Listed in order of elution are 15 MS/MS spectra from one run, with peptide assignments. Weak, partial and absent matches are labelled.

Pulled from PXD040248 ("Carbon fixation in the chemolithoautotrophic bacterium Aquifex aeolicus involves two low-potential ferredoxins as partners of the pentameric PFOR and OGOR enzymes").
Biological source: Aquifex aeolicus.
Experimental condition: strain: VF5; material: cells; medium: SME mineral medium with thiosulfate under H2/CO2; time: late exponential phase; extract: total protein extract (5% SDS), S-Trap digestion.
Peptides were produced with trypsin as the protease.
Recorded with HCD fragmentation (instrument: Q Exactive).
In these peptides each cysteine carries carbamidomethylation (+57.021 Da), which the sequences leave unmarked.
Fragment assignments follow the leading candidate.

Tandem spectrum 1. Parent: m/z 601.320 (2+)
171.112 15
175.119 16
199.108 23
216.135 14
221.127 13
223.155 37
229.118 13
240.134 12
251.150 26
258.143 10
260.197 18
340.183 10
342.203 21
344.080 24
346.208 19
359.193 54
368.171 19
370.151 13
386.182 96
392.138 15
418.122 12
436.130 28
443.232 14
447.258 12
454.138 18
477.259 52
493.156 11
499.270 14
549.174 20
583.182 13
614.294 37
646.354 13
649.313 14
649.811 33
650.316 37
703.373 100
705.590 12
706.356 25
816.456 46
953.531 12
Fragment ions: 171.112 = IG internal; 221.127 = a2; 223.155 = HI-CO internal; 251.150 = HI internal; 258.143 = y2-NH3; 346.208 = y3; 368.171 = b3-H2O; 386.182 = b3; 447.258 = y4; 477.259 = y10++; 499.270 = b4; 646.354 = y7; 703.373 = y8; 816.456 = y9; 953.531 = y10
Rank 1: TFHIGGAATAQK
Match confidence: 0.99
Formula: C53H84N16O16
Source protein: DNA-directed RNA polymerase subunit beta' (rpoC, O67763)
Neutral mass: 1200.625 Da

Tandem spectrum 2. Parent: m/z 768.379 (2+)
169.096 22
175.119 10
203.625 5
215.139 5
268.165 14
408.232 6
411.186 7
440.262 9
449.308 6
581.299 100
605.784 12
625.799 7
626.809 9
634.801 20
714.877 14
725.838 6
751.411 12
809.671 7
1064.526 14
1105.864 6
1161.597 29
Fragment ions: nothing assigned
Rank 1: no reliable match
Neutral mass: 1534.743 Da

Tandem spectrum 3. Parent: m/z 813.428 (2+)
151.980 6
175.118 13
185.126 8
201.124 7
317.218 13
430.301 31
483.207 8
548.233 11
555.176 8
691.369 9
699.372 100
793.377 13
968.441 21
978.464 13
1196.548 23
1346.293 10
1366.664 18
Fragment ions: 201.124 = a2; 317.218 = y3; 430.301 = y4; 699.372 = y12++; 968.441 = b8; 1196.548 = b10; 1366.664 = b12
Rank 1: LDPERNNELDLGIK
Match confidence: 0.90
Formula: C69H116N20O25
Source protein: Outer membrane protein c (oprC, O66812)
Neutral mass: 1624.841 Da

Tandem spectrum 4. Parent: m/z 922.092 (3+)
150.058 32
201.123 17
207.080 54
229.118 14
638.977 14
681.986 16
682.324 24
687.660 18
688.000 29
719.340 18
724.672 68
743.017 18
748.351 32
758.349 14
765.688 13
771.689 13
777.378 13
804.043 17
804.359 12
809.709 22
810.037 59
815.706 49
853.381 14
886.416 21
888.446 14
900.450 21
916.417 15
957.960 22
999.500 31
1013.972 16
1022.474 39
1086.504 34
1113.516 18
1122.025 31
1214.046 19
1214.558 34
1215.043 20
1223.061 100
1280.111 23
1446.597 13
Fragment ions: 150.058 = y1; 201.123 = DL-CO internal; 207.080 = y2; 229.118 = DL internal; 758.349 = b6; 886.416 = b7; 900.450 = b15++; 916.417 = p-NH3+++; 957.960 = b16++; 999.500 = b8; 1013.972 = b17-NH3++; 1022.474 = b17++; 1086.504 = b18++; 1113.516 = b19-NH3++; 1122.025 = b19++; 1214.046 = b21-H2O++; 1214.558 = b21-NH3++; 1223.061 = b21++
Rank 1: KLEEEEQIKEGHTFTDEQASDLGM
Match confidence: 0.90
Formula: C116H182N30O46S
Source protein: Succinyl-CoA ligase beta subunit (sucC1, O67330)
Neutral mass: 2763.254 Da

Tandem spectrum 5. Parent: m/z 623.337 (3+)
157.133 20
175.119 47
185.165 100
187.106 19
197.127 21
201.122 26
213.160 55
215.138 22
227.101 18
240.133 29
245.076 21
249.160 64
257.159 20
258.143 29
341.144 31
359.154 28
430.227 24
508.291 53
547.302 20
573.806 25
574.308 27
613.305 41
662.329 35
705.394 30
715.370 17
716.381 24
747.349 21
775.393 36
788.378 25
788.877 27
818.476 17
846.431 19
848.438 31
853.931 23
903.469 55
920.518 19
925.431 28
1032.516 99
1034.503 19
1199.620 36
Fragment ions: 201.122 = y2-NH3; 705.394 = b8; 715.370 = y14-H2O++; 818.476 = b9; 1032.516 = y9-H2O
Rank 1: IIHGAVGGITENDIM(ox)LAK
Match confidence: 0.60
Neutral mass: 1866.989 Da

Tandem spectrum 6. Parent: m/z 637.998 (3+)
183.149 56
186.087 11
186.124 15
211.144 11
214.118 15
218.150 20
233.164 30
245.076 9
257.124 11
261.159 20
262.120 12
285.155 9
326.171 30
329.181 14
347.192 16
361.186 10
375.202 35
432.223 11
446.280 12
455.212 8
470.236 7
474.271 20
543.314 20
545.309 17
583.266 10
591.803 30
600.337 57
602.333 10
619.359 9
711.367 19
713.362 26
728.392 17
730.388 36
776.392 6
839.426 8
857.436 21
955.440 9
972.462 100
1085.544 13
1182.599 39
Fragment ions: 183.149 = PI-CO internal; 186.087 = GQ internal; 186.124 = NV-CO internal; 211.144 = PI internal; 214.118 = NV internal; 218.150 = y2; 233.164 = a2; 245.076 = DE internal; 257.124 = AGQ internal; 261.159 = b2; 262.120 = FN internal; 285.155 = NVA internal; 326.171 = PID internal; 329.181 = y3-H2O; 347.192 = y3; 361.186 = FNV internal; 375.202 = b3; 432.223 = FNVA internal; 455.212 = PIDE internal; 474.271 = b4; 543.314 = y5; 545.309 = b5; 591.803 = y11++; 600.337 = y6; 602.333 = b6; 711.367 = y7-NH3; 713.362 = b7-NH3; 728.392 = y7; 730.388 = b7; 839.426 = y8-H2O; 857.436 = y8; 955.440 = y9-NH3; 972.462 = y9; 1085.544 = y10; 1182.599 = y11
Rank 1: IFNVAGQPIDEQGPVEAK
Match confidence: 0.99
Formula: C85H134N22O28
Source protein: ATP synthase subunit beta (atpD, O67828)
Neutral mass: 1910.972 Da

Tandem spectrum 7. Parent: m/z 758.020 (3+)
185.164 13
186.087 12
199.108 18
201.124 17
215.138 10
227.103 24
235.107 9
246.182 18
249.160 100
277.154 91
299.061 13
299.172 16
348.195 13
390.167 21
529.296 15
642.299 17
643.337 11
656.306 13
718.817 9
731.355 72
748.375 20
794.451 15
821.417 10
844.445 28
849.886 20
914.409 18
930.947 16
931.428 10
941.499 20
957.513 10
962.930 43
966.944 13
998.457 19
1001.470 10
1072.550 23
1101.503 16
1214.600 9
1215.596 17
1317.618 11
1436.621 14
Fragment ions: 199.108 = PE-CO internal; 227.103 = PE internal; 246.182 = y2; 249.160 = a2; 277.154 = b2; 348.195 = b3; 390.167 = PEY internal; 529.296 = y5-CH4SO; 718.817 = y12++; 821.417 = y7; 849.886 = y14++; 914.409 = y15++; 962.930 = y16++; 998.457 = y17++; 1436.621 = y12
Rank 1: YLAPEYVGEEHYEVAM(ox)EVK
Match confidence: 0.90
Formula: C103H150N22O34S
Source protein: ATP synthase subunit beta (atpD, O67828)
Neutral mass: 2271.038 Da

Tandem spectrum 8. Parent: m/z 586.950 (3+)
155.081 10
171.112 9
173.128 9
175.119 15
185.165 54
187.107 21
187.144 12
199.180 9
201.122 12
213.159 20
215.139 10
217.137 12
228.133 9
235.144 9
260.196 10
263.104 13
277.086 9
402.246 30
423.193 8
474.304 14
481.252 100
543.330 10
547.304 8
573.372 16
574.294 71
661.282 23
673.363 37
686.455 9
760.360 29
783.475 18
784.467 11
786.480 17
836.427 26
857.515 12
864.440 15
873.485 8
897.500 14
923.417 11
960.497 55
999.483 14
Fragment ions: 175.119 = y1; 228.133 = GVA internal; 277.086 = b2; 402.246 = y4; 574.294 = y6; 661.282 = b6; 673.363 = y7; 760.360 = b7; 836.427 = y8; 923.417 = b8; 999.483 = y9
Rank 1: M(ox)EEVGVVYYVGDGVAR
Match confidence: 0.99
Formula: C77H119N19O26S
Source protein: ATP synthase subunit alpha (atpA, O66907)
Neutral mass: 1757.828 Da

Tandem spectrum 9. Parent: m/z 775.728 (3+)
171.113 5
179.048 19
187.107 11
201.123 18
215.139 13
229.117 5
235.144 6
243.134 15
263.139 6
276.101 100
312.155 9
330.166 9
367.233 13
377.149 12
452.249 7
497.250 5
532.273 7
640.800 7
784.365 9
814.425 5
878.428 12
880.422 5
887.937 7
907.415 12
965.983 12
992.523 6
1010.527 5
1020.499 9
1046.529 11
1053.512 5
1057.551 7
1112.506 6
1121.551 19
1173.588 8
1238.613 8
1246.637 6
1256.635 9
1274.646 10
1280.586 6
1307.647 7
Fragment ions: 452.249 = b5; 814.425 = b16-H2O++; 878.428 = y7; 887.937 = y15++; 965.983 = y17++; 1246.637 = y11
Rank 1: (pyro)-QIGIGVYDIHSPAIPTKEEM(ox)K
Match confidence: 0.90
Formula: C104H165N25O33S
Source protein: 5-methyltetrahydropteroyltriglutamate--homocysteine methyltransferase (metE, O67606)
Neutral mass: 2324.162 Da

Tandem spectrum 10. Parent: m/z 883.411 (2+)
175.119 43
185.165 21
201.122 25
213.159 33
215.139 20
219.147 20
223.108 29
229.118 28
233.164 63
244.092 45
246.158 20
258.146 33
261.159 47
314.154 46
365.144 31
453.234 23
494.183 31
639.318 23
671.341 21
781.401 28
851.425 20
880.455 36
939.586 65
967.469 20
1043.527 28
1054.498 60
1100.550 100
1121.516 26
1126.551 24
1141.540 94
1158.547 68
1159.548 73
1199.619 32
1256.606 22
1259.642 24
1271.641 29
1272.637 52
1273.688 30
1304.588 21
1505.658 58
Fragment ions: 175.119 = y1; 233.164 = a2; 246.158 = y2; 261.159 = b2; 365.144 = SNY internal; 781.401 = y7; 967.469 = y9; 1054.498 = y10; 1141.540 = y11; 1304.588 = y12; 1505.658 = y14
Rank 1: FISNYSSGEMGFSLAR
Match confidence: 0.95
Formula: C78H116N20O25S
Source protein: Coenzyme A biosynthesis bifunctional protein CoaBC (dfp, O66997)
Neutral mass: 1764.807 Da

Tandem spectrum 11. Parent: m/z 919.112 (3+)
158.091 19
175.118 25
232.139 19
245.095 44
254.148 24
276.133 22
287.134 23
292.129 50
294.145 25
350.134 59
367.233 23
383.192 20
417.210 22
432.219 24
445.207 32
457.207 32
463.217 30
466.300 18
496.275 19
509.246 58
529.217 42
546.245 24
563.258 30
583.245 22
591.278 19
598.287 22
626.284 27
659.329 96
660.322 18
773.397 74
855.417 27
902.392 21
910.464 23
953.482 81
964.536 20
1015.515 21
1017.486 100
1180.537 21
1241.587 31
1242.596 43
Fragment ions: 158.091 = a2; 175.118 = y1; 232.139 = y2; 254.148 = PGV internal; 367.233 = PGVI internal; 432.219 = y4; 445.207 = IMAE internal; 466.300 = PGVIV internal; 509.246 = y9++; 563.258 = y5; 583.245 = PQNNE internal; 773.397 = y7; 953.482 = y9-CH4SO; 1017.486 = y9; 1180.537 = y10
Rank 1: NAPGVIVIDNPQNNEYPM(ox)PIMAEGR
Match confidence: 0.90
Formula: C118H187N33O39S2
Source protein: Aspartate-semialdehyde dehydrogenase (asd, O67716)
Neutral mass: 2754.314 Da

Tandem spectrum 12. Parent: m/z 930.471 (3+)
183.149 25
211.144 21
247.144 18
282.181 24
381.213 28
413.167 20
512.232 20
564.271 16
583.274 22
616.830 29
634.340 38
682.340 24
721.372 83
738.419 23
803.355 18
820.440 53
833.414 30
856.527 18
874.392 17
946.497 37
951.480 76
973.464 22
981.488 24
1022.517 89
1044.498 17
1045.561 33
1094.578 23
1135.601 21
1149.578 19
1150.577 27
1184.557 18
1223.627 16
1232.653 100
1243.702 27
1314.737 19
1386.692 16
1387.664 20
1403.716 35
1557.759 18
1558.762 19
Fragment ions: 183.149 = PL-CO internal; 211.144 = PL internal; 282.181 = PLA internal; 413.167 = PEGE internal; 512.232 = PEGEV internal; 583.274 = b6; 616.830 = y12++; 634.340 = y6; 682.340 = b7; 721.372 = y7; 820.440 = y8; 951.480 = y9; 973.464 = b9; 1022.517 = y10; 1044.498 = b10; 1135.601 = y11; 1184.557 = b12-H2O; 1232.653 = y12; 1386.692 = b14; 1403.716 = y14; 1557.759 = b16; 1558.762 = b16 isotope
Rank 1: VAPEGEVYQAGTLAGNPLAMVSGSETLK
Match confidence: 0.90
Formula: C121H197N31O42S
Source protein: Glutamate-1-semialdehyde 2,1-aminomutase (hemL, O66998)
Neutral mass: 2788.391 Da

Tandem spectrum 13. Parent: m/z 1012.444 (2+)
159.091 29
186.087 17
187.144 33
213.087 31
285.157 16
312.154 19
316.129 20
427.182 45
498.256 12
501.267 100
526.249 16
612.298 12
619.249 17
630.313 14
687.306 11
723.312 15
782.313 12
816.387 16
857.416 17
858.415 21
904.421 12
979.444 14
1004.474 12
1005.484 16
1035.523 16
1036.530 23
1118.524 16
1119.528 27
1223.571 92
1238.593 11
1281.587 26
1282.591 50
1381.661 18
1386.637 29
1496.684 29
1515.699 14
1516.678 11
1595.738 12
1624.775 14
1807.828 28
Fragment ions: nothing assigned
Rank 1: unidentified
Neutral mass: 2022.873 Da

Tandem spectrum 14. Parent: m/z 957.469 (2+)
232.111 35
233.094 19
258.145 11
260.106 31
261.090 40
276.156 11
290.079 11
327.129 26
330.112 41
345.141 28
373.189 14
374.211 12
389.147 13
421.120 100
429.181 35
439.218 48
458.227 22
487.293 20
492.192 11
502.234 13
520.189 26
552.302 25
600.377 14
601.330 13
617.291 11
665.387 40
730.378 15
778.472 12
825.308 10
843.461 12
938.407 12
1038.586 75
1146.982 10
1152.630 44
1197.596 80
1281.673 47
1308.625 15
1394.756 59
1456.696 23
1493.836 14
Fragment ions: 232.111 = CV-CO internal; 233.094 = a2; 258.145 = y2-H2O; 260.106 = CV internal; 261.090 = b2; 276.156 = y2; 290.079 = EC internal; 373.189 = CVL internal; 389.147 = ECV internal; 421.120 = b3; 439.218 = y3; 487.293 = PYIL internal; 492.192 = a4; 502.234 = ECVL internal; 520.189 = b4; 552.302 = y4; 600.377 = PYILI internal; 665.387 = y5; 778.472 = y6; 1038.586 = y8; 1152.630 = y9; 1281.673 = y10; 1394.756 = y11; 1493.836 = y12
Rank 1: MECVLENPYILIYEK
Match confidence: 0.99
Formula: C87H136N18O26S2
Source protein: Chaperonin GroEL (groEL, O67943)
Neutral mass: 1912.923 Da

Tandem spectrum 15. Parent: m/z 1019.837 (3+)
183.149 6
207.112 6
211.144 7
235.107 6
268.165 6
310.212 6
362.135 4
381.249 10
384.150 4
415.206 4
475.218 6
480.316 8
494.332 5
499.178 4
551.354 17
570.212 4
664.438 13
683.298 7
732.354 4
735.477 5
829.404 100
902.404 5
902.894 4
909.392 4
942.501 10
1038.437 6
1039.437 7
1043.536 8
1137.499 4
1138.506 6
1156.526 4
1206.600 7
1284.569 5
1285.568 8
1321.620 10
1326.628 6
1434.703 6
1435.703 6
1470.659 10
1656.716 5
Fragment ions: nothing assigned
Rank 1: not identified
Neutral mass: 3056.489 Da